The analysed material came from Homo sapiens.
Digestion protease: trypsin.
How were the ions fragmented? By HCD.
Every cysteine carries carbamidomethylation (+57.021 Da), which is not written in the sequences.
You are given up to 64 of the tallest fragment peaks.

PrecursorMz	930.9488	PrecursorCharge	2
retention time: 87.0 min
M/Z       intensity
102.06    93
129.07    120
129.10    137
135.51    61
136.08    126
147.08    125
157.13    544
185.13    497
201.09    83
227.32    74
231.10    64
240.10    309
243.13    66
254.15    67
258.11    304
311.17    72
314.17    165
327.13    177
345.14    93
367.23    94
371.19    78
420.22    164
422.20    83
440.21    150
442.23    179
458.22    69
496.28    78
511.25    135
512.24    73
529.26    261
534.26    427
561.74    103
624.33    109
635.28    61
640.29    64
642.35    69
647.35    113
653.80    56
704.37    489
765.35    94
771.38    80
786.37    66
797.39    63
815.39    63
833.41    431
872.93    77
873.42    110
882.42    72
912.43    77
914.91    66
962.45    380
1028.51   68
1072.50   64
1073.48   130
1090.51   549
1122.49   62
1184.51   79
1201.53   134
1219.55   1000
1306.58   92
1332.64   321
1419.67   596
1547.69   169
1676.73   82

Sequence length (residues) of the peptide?
Length: 17 residues.

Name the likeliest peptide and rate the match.
AIEQSIEQEEGLNRSSA
Match probability: 0.99

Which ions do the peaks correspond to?
1219.55 [y11], 1419.67 [y13], 1090.51 [y10], 157.13 [a2], 185.13 [b2], 704.37 [y7], 833.41 [y8], 534.26 [y5], 962.45 [y9], 1332.64 [y12], 240.10 [internal-EQ-H2O], 258.11 [internal-EQ], 529.26 [b5], 442.23 [b4], 327.13 [internal-EQS-H2O], 314.17 [b3], 420.22 [y4], 511.25 [b5-H2O], 1073.48 [y10-NH3], 647.35 [y6], 624.33 [b6-H2O], 765.35 [y14-H2O(2+)], 102.06 [E immonium], 345.14 [internal-EQS], 771.38 [b7], 371.19 [internal-IEQ], 882.42 [b8-NH3], 458.22 [internal-IEQS], 642.35 [b6], 243.13 [internal-IE], 1072.50 [y10-H2O], 815.39 [y8-H2O]

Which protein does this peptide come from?
Syntaxin-1B (STX1B, P61266), residues 94 to 110.

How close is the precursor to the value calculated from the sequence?
A theoretical m/z of 930.9503 puts the error at -1.6 ppm.

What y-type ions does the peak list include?
y4, y5, y6, y7, y8, y9, y10, y11, y12 and y13.